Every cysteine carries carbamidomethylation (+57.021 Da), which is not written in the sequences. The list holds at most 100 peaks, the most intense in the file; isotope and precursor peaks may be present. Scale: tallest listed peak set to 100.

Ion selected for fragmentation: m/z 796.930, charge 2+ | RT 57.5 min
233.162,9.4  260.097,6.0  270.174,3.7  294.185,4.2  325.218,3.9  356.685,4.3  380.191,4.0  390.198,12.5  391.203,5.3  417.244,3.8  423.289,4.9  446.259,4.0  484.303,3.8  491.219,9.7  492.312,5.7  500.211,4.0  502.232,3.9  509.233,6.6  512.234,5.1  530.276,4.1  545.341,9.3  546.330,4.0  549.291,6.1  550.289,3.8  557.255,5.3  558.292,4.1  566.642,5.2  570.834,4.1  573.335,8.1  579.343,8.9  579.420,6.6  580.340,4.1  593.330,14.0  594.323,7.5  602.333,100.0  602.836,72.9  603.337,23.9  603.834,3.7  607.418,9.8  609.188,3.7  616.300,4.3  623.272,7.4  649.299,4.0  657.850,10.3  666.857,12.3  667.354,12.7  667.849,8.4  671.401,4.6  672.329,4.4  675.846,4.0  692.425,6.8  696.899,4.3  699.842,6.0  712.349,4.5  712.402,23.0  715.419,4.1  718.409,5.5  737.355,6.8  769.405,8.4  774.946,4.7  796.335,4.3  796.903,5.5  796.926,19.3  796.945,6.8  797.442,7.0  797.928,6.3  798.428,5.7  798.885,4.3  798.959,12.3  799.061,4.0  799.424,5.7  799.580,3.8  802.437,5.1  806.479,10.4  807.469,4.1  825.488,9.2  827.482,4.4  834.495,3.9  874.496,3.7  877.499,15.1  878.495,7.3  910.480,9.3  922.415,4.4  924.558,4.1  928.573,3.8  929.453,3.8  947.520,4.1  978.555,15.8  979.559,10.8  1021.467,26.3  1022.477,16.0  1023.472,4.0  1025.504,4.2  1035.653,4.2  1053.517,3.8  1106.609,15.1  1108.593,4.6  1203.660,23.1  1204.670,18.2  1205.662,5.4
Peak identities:
492.312	y4
579.343	y5 +S
692.425	y6 +L
877.499	y8 +AN
978.555	y9 +T
1106.609	y10 +Q
1203.660	y11 +P
602.333	y11^2
666.857	y12^2 +E
390.198	b3 +FIE
593.330	y11-18^2
657.850	y12-18^2
233.162	a2
796.926	prec^2
391.203	b3 M+1
602.836	y11^2 M+1
603.337	y11^2 M+2
603.834	y11^2 M+3
667.354	y12^2 M+1
878.495	y8 M+1
979.559	y9 M+1
1204.670	y11 M+1
Best candidate: FIEPQTANLSVVFK - high, 99%
Cleavages seen: 8 of 13
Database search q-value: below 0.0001
Observed mass: 1591.845 Da

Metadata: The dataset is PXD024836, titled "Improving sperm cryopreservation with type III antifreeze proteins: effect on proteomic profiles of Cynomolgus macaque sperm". The protease here was trypsin. Tandem mass spectra were obtained on timsTOF Pro.